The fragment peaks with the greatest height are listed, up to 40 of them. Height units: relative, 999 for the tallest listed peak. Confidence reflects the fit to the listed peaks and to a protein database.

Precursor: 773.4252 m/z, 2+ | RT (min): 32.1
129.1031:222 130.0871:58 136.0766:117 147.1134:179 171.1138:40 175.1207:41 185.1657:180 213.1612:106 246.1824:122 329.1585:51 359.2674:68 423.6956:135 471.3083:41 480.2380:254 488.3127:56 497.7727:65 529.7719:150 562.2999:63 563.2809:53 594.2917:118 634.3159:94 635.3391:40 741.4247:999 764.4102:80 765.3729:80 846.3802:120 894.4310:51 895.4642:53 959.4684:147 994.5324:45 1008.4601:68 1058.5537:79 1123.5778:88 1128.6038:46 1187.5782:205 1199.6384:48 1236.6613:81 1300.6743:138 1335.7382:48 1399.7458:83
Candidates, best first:
  RGDAAEM(ox)VLVELVK | secure
Theoretical neutral mass: 1544.8232 Da | Precursor error: +8.2 ppm | Explained intensity: 80% | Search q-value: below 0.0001 | Measured neutral mass: 1544.836 Da
Fragment assignments:
129.1031 222 y1-H2O+
130.0871 58 y1-NH3+
136.0766 117 ?
147.1134 179 y1+
171.1138 40 ?
175.1207 41 ?
185.1657 180 internal VL-CO
213.1612 106 internal VL
246.1824 122 y2+
329.1585 51 b3+
359.2674 68 y3+
423.6956 135 b8++
471.3083 41 ?
480.2380 254 b9++
488.3127 56 y4+
497.7727 65 ?
529.7719 150 b10++
562.2999 63 ?
563.2809 53 ?
594.2917 118 b11++
634.3159 94 ?
635.3391 40 ?
741.4247 999 prec-CH4SO++
764.4102 80 prec-H2O++
765.3729 80 ?
846.3802 120 b8+
894.4310 51 ?
895.4642 53 b9-CH4SO+
959.4684 147 b9+
994.5324 45 b10-CH4SO+
1008.4601 68 ?
1058.5537 79 ?
1123.5778 88 b11-CH4SO+
1128.6038 46 ?
1187.5782 205 b11+
1199.6384 48 ?
1236.6613 81 b12-CH4SO+
1300.6743 138 b12+
1335.7382 48 b13-CH4SO+
1399.7458 83 b13+

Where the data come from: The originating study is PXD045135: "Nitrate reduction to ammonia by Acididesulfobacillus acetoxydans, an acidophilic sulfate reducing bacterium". Organism: Acididesulfobacillus acetoxydans. The sample: strain: DSM 29876; material: cells; medium: anoxic basal medium with glycerol and yeast extract; time: mid-exponential phase; treatment: sulfate as electron acceptor (20 mM sulfate). Proteins were subjected to digestion with trypsin. MS instrument: Orbitrap Exploris 480 | fragmentation: HCD.